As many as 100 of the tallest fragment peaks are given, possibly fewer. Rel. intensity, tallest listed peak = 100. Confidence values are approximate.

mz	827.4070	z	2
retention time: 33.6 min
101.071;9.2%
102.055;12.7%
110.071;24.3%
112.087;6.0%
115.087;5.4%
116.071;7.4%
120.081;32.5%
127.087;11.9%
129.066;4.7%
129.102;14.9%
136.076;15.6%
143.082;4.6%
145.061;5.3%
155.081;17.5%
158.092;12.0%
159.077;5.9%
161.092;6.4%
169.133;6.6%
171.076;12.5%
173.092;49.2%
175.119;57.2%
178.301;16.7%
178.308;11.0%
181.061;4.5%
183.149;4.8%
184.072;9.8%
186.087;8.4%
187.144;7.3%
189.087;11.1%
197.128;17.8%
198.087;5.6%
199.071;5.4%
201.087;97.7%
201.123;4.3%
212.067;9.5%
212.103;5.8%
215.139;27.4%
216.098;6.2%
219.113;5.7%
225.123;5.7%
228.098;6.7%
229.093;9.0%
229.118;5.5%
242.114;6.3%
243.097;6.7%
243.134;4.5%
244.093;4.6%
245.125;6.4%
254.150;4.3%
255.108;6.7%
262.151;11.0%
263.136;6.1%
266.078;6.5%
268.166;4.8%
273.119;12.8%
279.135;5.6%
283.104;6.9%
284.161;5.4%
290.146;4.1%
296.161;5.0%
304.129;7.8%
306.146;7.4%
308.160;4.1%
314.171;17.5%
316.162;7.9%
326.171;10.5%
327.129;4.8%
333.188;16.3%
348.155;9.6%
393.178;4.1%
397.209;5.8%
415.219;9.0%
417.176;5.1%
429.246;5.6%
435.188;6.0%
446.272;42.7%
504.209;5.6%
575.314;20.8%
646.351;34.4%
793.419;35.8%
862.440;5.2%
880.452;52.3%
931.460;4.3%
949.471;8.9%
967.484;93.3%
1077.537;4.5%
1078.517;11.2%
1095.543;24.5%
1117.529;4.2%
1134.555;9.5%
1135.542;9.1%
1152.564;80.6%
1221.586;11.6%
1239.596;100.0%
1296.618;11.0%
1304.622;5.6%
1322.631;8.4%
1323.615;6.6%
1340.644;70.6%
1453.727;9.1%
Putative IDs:
- AEITSGQSSFAELASR	99%
Modifications: none
Calculated monoisotopic mass: 1652.8006 Da
Explained intensity: 78%
Bonds covered: 14 of 15
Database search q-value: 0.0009
Taxon: Scylla paramamosain
Measured neutral mass: 1652.799 Da
Annotation: y12 = 1239.596 | b2 = 201.087 | y9 = 967.484 | y11 = 1152.564 | y13 = 1340.644 | y1 = 175.119 | y8 = 880.452 | a2 = 173.092 | y4 = 446.272 | y7 = 793.419 | y6 = 646.351 | imm F = 120.081 | IT internal = 215.139 | y10 = 1095.543 | y5 = 575.314 | IT-H2O internal = 197.128 | b3 = 314.171 | y3 = 333.188 | SGQ internal = 273.119 | imm E = 102.055 | TS-H2O internal = 171.076 | y1-NH3 = 158.092 | y12-H2O = 1221.586 | y10-NH3 = 1078.517 | TS internal = 189.087 | y2 = 262.151 | FAE internal = 348.155 | y11-H2O = 1134.555 | imm Q = 101.071 | y14 = 1453.727 | y11-NH3 = 1135.542 | b4 = 415.219 | y9-H2O = 949.471 | y13-H2O = 1322.631 | GQ internal = 186.087 | y3-NH3 = 316.162 | SFA internal = 306.146 | IT-CO internal = 187.144 | SGQ-H2O internal = 255.108 | y13-NH3 = 1323.615 | TS-CO internal = 161.092 | y2-NH3 = 245.125 | QS internal = 216.098 | imm R-NH3 = 112.087 | SFAE internal = 435.188 | AS internal = 159.077 | b4-H2O = 397.209 | EI-H2O internal = 225.123 | FA internal = 219.113 | QS-H2O internal = 198.087 | y4-NH3 = 429.246 | SG internal = 145.061 | y8-H2O = 862.440 | b3-H2O = 296.161 | EI internal = 243.134 | y10-H2O = 1077.537 | SSFA internal = 393.178

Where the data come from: Source species: Scylla paramamosain. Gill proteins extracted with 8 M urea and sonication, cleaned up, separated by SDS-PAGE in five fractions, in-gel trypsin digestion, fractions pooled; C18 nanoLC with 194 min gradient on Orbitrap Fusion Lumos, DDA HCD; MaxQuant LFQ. The proteins were cleaved with trypsin. Instrument: Orbitrap Fusion Lumos (fragmentation by HCD).